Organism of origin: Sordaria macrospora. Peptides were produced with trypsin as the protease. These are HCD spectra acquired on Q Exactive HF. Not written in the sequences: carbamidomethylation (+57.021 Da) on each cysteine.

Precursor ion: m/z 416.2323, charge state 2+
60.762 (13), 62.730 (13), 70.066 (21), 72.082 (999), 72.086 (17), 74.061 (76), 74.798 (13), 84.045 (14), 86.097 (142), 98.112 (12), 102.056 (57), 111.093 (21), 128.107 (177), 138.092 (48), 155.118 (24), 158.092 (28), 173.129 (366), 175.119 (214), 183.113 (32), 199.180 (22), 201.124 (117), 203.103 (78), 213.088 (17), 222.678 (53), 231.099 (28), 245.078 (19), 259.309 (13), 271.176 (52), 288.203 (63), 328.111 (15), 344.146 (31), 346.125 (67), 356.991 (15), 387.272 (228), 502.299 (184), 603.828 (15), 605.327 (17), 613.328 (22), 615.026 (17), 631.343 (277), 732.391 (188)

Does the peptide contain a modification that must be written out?
No, none.

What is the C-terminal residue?
Arginine [R].

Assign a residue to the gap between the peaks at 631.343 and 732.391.
Gap: 101.048 | Match: threonine (T) | Residue mass: 101.048

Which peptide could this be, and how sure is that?
VTEDVLR
Estimated confidence: 99%
Competing matches: -

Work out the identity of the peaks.
175.119 y1 | 288.203 y2 | 387.272 y3 | 502.299 y4 | 631.343 y5 | 732.391 y6 | 201.124 b2 | 158.092 y1-NH3 | 271.176 y2-NH3 | 613.328 y5-H2O | 183.113 b2-H2O | 173.129 a2 | 203.103 internal-TE-CO | 213.088 internal-TE-H2O | 231.099 internal-TE | 245.078 internal-ED | 344.146 internal-EDV | 346.125 internal-TED | 72.082 Imm-V | 74.061 Imm-T | 84.045 Imm-E-H2O | 86.097 Imm-L/I | 102.056 Imm-E

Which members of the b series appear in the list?
b2.